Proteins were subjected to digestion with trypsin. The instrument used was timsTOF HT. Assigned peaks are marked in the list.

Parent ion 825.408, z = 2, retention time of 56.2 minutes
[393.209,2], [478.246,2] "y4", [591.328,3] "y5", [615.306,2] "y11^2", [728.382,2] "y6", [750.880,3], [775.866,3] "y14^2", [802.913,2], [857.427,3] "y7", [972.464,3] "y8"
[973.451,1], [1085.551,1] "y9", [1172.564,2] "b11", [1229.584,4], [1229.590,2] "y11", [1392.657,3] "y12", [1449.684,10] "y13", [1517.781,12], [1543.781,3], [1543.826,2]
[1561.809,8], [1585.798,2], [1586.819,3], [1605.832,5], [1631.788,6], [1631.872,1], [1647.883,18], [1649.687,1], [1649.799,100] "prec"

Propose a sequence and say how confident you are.
VTGYGSLDEHLTAMR (prob. 0.99)

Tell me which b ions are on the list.
b11.

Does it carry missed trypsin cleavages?
No site was missed.